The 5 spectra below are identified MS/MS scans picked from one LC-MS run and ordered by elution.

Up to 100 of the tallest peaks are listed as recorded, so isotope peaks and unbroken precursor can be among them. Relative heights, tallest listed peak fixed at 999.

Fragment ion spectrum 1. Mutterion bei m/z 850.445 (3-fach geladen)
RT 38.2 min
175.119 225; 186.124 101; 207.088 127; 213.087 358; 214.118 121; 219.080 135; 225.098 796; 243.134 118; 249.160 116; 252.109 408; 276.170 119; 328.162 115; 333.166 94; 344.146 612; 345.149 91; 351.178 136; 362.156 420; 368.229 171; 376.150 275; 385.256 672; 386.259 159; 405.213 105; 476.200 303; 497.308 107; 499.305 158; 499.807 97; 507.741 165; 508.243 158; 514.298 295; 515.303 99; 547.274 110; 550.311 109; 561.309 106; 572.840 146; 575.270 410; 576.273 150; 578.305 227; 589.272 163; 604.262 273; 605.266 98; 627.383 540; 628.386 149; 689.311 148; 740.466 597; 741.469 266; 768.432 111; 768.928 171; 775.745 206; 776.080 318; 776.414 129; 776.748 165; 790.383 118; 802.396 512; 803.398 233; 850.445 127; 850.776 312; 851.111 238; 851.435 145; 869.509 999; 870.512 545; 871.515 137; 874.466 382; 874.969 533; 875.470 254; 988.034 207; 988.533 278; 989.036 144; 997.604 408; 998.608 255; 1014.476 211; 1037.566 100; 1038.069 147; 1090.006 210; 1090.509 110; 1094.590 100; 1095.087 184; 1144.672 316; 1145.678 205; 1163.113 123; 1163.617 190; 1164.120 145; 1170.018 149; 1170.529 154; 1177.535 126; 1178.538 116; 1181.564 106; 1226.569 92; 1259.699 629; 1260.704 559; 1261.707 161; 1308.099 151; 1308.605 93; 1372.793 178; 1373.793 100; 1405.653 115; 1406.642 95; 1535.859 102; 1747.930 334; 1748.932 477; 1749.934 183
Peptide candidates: {"SHHNVGGLPDYIDFKEIIEPLR": "99%"}
Bond coverage: 17 of 21; From protein: GMP synthase [glutamine-hydrolyzing] (guaA, A3DCD4); Measured neutral mass: 2548.313 Da; Stretches of unproven order: S1-H2, P9-D10, P20-L21
Interpreted peaks:
y1: 175.119
y3: 385.256
y4: 514.298
y5: 627.383
y6: 740.466
y7: 869.509
y8: 997.604
y8++: 499.305
y9: 1144.672
y9++: 572.840
y10: 1259.699
y11: 1372.793
y12: 1535.859
y12++: 768.432
y14: 1747.930
y14++: 874.466
y17++: 988.034
y18++: 1037.566
y19++: 1094.590
y20++: 1163.113
y20+++: 775.745
b2: 225.098
b3: 362.156
b4: 476.200
b5: 575.270
b7: 689.311
b8: 802.396
b10: 1014.476
b10++: 507.741
b11: 1177.535
b11++: 589.272
b13: 1405.653
y3-NH3: 368.229
b2-H2O: 207.088
b3-H2O: 344.146
a5: 547.274
precursor+++: 850.445
internal-NV-CO: 186.124
internal-PD: 213.087
internal-NV: 214.118
internal-EI: 243.134
internal-HN: 252.109
internal-FK: 276.170
internal-NVGG: 328.162
internal-HNV: 351.178
internal-PDY: 376.150
internal-FKE: 405.213
internal-PDYID: 604.262
b3-H2O isotope: 345.149
y3 isotope: 386.259
y8++ isotope: 499.807
b10++ isotope: 508.243
y4 isotope: 515.303
b5 isotope: 576.273
internal-PDYID isotope: 605.266
y5 isotope: 628.386
y6 isotope: 741.469
y12++ isotope: 768.928
y20+++ isotope: 776.080
y20+++ 2nd isotope: 776.414
y20+++ 3rd isotope: 776.748
b8 isotope: 803.398
precursor+++ isotope: 850.776
precursor+++ 2nd isotope: 851.111
y7 isotope: 870.512
y7 2nd isotope: 871.515
y14++ isotope: 874.969
y14++ 2nd isotope: 875.470
y17++ isotope: 988.533
y17++ 2nd isotope: 989.036
y8 isotope: 998.608
y18++ isotope: 1038.069
y19++ isotope: 1095.087
y9 isotope: 1145.678
y20++ isotope: 1163.617
y20++ 2nd isotope: 1164.120
b11 isotope: 1178.538
y10 isotope: 1260.704
y10 2nd isotope: 1261.707
y11 isotope: 1373.793
y14 isotope: 1748.932
y14 2nd isotope: 1749.934

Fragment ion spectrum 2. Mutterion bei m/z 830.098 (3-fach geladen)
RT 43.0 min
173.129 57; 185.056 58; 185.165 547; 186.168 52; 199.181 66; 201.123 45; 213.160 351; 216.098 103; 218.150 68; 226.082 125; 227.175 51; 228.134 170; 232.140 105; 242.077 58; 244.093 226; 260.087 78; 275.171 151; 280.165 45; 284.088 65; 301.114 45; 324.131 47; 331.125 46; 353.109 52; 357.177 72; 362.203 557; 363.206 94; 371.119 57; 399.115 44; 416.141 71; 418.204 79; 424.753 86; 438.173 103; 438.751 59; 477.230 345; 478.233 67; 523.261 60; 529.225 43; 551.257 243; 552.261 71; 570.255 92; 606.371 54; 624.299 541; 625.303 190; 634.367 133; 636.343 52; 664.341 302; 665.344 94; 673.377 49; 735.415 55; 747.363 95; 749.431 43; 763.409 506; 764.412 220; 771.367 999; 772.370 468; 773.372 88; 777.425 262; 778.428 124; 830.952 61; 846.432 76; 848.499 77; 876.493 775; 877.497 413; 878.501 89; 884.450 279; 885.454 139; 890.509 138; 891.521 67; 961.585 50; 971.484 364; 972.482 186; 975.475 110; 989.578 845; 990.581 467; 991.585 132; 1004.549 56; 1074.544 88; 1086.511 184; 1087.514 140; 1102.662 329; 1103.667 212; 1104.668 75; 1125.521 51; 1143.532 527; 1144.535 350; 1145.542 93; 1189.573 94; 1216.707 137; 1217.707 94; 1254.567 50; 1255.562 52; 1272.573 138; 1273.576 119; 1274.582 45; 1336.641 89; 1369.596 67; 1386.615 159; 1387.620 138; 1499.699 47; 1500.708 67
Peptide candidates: {"VIINGHEIILNEGDSLFFDSGAK": "99%"}
Bond coverage: 17 of 22; From protein: Cupin 2 conserved barrel domain protein (Cthe_0552, A3DCV9); Measured neutral mass: 2487.272 Da; Stretches of unproven order: V1-I2, I3-H6, A22-K23
Interpreted peaks:
y2: 218.150
y3: 275.171
y4: 362.203
y5: 477.230
y6: 624.299
y7: 771.367
y8: 884.450
y9: 971.484
y10: 1086.511
y11: 1143.532
y12: 1272.573
y13: 1386.615
y14: 1499.699
b2: 213.160
b6: 634.367
b7: 763.409
b8: 876.493
b8++: 438.751
b9: 989.578
b10: 1102.662
b11: 1216.707
b12++: 673.377
y2-NH3: 201.123
y11-H2O: 1125.521
y12-H2O: 1254.567
y13-NH3: 1369.596
a2: 185.165
a6: 606.371
a7: 735.415
a8: 848.499
a9: 961.585
internal-II-CO: 199.181
internal-SGA: 216.098
internal-NE-H2O: 226.082
internal-II: 227.175
internal-IN: 228.134
internal-GDS-H2O: 242.077
internal-NE: 244.093
internal-GDS: 260.087
internal-NEG: 301.114
internal-GHE: 324.131
internal-DSGA: 331.125
internal-LNE: 357.177
internal-NEGD: 416.141
internal-NGHE: 438.173
a2 isotope: 186.168
y4 isotope: 363.206
y5 isotope: 478.233
y6 isotope: 625.303
b7 isotope: 764.412
y7 isotope: 772.370
y7 2nd isotope: 773.372
b8 isotope: 877.497
b8 2nd isotope: 878.501
y8 isotope: 885.454
y9 isotope: 972.482
b9 isotope: 990.581
b9 2nd isotope: 991.585
y10 isotope: 1087.514
b10 isotope: 1103.667
b10 2nd isotope: 1104.668
y11 isotope: 1144.535
y11 2nd isotope: 1145.542
b11 isotope: 1217.707
y12-H2O isotope: 1255.562
y12 isotope: 1273.576
y12 2nd isotope: 1274.582
y13 isotope: 1387.620
y14 isotope: 1500.708

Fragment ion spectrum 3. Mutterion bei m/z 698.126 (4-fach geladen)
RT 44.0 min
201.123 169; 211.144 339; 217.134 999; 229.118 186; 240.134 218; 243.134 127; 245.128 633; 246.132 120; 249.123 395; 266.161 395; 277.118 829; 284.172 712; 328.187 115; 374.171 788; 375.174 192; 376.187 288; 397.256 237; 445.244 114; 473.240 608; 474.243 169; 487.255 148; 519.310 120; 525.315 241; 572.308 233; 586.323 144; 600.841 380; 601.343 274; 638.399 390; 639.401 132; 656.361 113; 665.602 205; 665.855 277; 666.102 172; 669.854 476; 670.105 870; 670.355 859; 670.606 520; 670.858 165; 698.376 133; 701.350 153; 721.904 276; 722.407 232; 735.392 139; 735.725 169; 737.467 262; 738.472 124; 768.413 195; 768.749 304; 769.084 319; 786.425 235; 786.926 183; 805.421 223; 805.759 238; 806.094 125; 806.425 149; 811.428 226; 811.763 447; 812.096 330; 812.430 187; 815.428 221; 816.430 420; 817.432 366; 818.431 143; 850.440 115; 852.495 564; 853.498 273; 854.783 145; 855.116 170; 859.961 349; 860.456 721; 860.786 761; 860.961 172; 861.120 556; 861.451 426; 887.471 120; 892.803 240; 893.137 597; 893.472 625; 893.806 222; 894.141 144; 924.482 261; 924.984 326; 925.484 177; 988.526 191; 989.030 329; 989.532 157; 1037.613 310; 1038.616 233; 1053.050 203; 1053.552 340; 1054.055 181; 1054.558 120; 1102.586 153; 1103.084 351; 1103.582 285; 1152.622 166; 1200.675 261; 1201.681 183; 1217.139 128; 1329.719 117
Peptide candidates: {"LPFEVVEKEFELEYGKDVLQIHK": "99%"}
Bond coverage: 20 of 22; From protein: Adenine phosphoribosyltransferase (apt, B5Y8Y0); Measured neutral mass: 2788.475 Da; Stretches of unproven order: G15-K16, H22-K23
Interpreted peaks:
y2: 284.172
y3: 397.256
y4: 525.315
y5: 638.399
y6: 737.467
y7: 852.495
y9: 1037.613
y9++: 519.310
y10: 1200.675
y10++: 600.841
y11: 1329.719
y12++: 721.904
y13++: 786.425
y14++: 859.961
y15++: 924.482
y16++: 988.526
y17++: 1053.050
y18++: 1102.586
y18+++: 735.392
y19+++: 768.413
y20+++: 811.428
y21+++: 860.456
y22+++: 892.803
y22++++: 669.854
b2: 211.144
b4: 487.255
b5: 586.323
y2-H2O: 266.161
y11-H2O++: 656.361
internal-EVV: 328.187
internal-PFE: 374.171
internal-FEV: 376.187
internal-PFEV: 473.240
internal-PFEVV: 572.308
internal-PFEVVE: 701.350
internal-PFE isotope: 375.174
internal-PFEV isotope: 474.243
y10++ isotope: 601.343
y5 isotope: 639.401
y22++++ isotope: 670.105
y22++++ 2nd isotope: 670.355
y22++++ 3rd isotope: 670.606
y12++ isotope: 722.407
y18+++ isotope: 735.725
y6 isotope: 738.472
y19+++ isotope: 768.749
y19+++ 2nd isotope: 769.084
y13++ isotope: 786.926
y20+++ isotope: 811.763
y20+++ 2nd isotope: 812.096
y20+++ 3rd isotope: 812.430
y7 isotope: 853.498
y21+++ isotope: 860.786
y21+++ 2nd isotope: 861.120
y21+++ 3rd isotope: 861.451
y22+++ isotope: 893.137
y22+++ 2nd isotope: 893.472
y22+++ 3rd isotope: 893.806
y15++ isotope: 924.984
y15++ 2nd isotope: 925.484
y16++ isotope: 989.030
y16++ 2nd isotope: 989.532
y9 isotope: 1038.616
y17++ isotope: 1053.552
y17++ 2nd isotope: 1054.055
y17++ 3rd isotope: 1054.558
y18++ isotope: 1103.084
y18++ 2nd isotope: 1103.582
y10 isotope: 1201.681

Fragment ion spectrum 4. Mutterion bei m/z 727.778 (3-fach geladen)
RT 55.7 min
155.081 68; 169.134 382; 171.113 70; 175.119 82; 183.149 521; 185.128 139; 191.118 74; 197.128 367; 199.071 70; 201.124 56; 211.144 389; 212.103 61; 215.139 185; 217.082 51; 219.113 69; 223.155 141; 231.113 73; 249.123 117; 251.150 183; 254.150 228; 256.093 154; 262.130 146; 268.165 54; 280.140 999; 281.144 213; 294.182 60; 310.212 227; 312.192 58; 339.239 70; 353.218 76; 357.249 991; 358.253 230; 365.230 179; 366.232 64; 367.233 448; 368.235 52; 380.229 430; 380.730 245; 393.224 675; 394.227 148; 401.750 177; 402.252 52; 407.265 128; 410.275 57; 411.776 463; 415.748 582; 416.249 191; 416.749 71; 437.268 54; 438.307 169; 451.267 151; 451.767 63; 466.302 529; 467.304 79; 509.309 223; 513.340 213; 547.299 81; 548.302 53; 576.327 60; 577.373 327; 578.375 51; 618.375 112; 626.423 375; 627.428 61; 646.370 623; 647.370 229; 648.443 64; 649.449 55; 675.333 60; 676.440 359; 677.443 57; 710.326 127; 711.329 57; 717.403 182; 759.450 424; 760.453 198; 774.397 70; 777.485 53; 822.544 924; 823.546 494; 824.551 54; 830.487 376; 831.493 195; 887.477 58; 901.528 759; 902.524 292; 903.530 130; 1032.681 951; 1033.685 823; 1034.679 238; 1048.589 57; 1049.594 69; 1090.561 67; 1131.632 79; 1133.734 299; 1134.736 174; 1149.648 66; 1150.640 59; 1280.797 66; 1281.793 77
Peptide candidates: {"AAHLPGVLAAFTPLPVIGVPIK": "99%"}
Bond coverage: 13 of 21; From protein: N5-carboxyaminoimidazole ribonucleotide mutase (purE, A3DEV3); Measured neutral mass: 2180.312 Da; Stretches of unproven order: A1-H3, P5-G6, P13-L14, P15-V16, G18-V19, P20-K22
Interpreted peaks:
y3: 357.249
y5: 513.340
y6: 626.423
y8: 822.544
y8++: 411.776
y10: 1032.681
y11: 1133.734
y12: 1280.797
b3: 280.140
b4: 393.224
b6: 547.299
b7: 646.370
b8: 759.450
b8++: 380.229
b9: 830.487
b9++: 415.748
b10: 901.528
b10++: 451.267
b11: 1048.589
b12: 1149.648
y3-H2O: 339.239
y4-H2O: 438.307
b3-H2O: 262.130
b12-H2O: 1131.632
a4: 365.230
a7: 618.375
internal-PG: 155.081
internal-PV-CO: 169.134
internal-IG: 171.113
internal-LP-CO: 183.149
internal-LA: 185.128
internal-AF-CO: 191.118
internal-PV: 197.128
internal-LP: 211.144
internal-AF: 219.113
internal-HL-CO: 223.155
internal-FT-H2O: 231.113
internal-FT: 249.123
internal-HL: 251.150
internal-PGV: 254.150
internal-LPG: 268.165
internal-TPL-H2O: 294.182
internal-LPV: 310.212
internal-TPL: 312.192
internal-LPGV: 367.233
internal-PLPV: 407.265
internal-PVIGV: 466.302
internal-PGVLAA: 509.309
internal-PLPVIG: 577.373
b3 isotope: 281.144
y3 isotope: 358.253
a4 isotope: 366.232
internal-LPGV isotope: 368.235
b8++ isotope: 380.730
b4 isotope: 394.227
b9++ isotope: 416.249
b9++ 2nd isotope: 416.749
b10++ isotope: 451.767
internal-PVIGV isotope: 467.304
b6 isotope: 548.302
internal-PLPVIG isotope: 578.375
y6 isotope: 627.428
b7 isotope: 647.370
b8 isotope: 760.453
y8 isotope: 823.546
y8 2nd isotope: 824.551
b9 isotope: 831.493
b10 isotope: 902.524
b10 2nd isotope: 903.530
y10 isotope: 1033.685
b11 isotope: 1049.594
y11 isotope: 1134.736
y12 isotope: 1281.793

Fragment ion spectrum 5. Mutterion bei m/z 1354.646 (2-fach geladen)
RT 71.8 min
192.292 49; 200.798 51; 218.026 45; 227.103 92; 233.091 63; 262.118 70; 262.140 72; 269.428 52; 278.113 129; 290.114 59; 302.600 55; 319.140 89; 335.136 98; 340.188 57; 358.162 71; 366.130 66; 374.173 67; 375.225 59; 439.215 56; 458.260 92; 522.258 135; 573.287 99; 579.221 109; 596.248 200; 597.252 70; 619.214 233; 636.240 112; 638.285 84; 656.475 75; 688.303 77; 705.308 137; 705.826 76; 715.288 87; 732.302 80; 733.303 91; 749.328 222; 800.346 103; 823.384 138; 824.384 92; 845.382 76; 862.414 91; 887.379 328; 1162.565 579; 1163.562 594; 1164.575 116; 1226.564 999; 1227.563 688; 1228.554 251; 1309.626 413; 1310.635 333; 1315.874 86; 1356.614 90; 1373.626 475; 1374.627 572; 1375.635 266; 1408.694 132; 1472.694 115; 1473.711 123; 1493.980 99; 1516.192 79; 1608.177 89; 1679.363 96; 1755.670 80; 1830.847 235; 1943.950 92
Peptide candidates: {"GNYNFGLLEDLVFPEISYDM(ox)IDK": "90%"}
Bond coverage: 10 of 22; From protein: Large ribosomal subunit protein uL5 (rplE, B5Y976); Measured neutral mass: 2707.277 Da; Stretches of unproven order: G1-Y3, N4-F5, G6-L11, P14-I16, Y18-D19, D22-K23
Interpreted peaks:
y2: 262.140
y3: 375.225
y4: 522.258
y6: 800.346
y7: 887.379
y10: 1226.564
y11: 1373.626
y12: 1472.694
b3: 335.136
b5: 596.248
y4-CH4SO: 458.260
y5-CH4SO: 573.287
y7-CH4SO: 823.384
y10-CH4SO: 1162.565
y11-CH4SO: 1309.626
y11-NH3: 1356.614
y12-CH4SO: 1408.694
b5-NH3: 579.221
b6-NH3: 636.240
b7-NH3: 749.328
b8-NH3: 862.414
internal-NFG: 319.140
internal-PEI: 340.188
internal-LED: 358.162
internal-SYD: 366.130
internal-FPE: 374.173
internal-PEISYD: 705.308
b5 isotope: 597.252
y7-CH4SO isotope: 824.384
y10-CH4SO isotope: 1163.562
y10-CH4SO 2nd isotope: 1164.575
y10 isotope: 1227.563
y11-CH4SO isotope: 1310.635
y11 isotope: 1374.627
y11 2nd isotope: 1375.635

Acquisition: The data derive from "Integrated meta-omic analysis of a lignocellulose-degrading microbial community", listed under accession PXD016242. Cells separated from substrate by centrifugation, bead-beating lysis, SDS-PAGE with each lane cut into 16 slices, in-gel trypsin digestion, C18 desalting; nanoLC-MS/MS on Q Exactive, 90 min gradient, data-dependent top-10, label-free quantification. Experimental condition: organism: SEM1b microbial consortium (Ruminiclostridium thermocellum, Coprothermobacter proteolyticus, Methanothermobacter thermautotrophicus and others); material: cells from culture; medium: spruce cellulose medium; time: 13 h. For digestion, trypsin was used. MS2 spectra: HCD, acquired on Q Exactive.